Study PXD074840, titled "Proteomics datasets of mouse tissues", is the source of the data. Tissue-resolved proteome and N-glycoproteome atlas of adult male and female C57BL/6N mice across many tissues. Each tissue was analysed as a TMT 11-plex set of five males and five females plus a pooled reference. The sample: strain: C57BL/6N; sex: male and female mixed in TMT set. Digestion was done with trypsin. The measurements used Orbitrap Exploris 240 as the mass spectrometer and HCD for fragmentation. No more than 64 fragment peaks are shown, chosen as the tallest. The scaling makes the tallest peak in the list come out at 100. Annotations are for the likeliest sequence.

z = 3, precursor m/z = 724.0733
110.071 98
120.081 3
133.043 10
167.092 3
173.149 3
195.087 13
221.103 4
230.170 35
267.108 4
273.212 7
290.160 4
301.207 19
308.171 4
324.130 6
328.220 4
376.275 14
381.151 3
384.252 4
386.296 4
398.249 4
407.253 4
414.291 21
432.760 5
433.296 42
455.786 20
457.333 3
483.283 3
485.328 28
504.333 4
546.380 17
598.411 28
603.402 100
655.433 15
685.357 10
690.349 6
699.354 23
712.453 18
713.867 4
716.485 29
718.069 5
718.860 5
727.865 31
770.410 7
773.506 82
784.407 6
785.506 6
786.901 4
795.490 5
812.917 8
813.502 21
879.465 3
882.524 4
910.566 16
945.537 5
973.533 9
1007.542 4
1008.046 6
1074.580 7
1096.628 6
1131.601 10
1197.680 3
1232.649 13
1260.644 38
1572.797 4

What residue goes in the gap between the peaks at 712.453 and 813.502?
The spacing comes out at 101.049. That corresponds to threonine (T), residue mass 101.048.

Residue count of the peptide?
It contains 18 residues.

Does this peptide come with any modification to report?
Yes, record a TMT 6/10/11-plex tag on the N-terminus, carbamidomethylation on C8 and a TMT 6/10/11-plex tag on K18.

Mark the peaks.
imm. H 110.071
imm. C(cam) 133.043
internal HG-CO 167.092
internal HG 195.087
whole tag 230.170
internal EH 267.108
a1 273.212
b1 301.207
internal HGI 308.171
internal GEH 324.130
y1 376.275
internal GEHG 381.151
a2 386.296
b2 414.291
y2 433.296
y7^2 455.786
a3 457.333
b3 485.328
y3 546.380
b4 598.411
y4 603.402
b5 655.433
b12-H2O^2 690.349
b12^2 699.354
b6 712.453
y5 716.485
prec-H2O^3 718.069
b13-H2O^2 718.860
b13^2 727.865
y6 773.506
b14^2 784.407
a7 785.506
y14^2 786.901
b7-H2O 795.490
b15^2 812.917
b7 813.502
y7 910.566
a8 945.537
b8 973.533
b9 1074.580
y9 1096.628
b10 1131.601
y10 1197.680
a11 1232.649
b11 1260.644
y14 1572.797

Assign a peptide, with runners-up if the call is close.
(+229.16)-ALALGGTC(+57.02)TGEHGIGLGK(+229.16) (confidence 99%)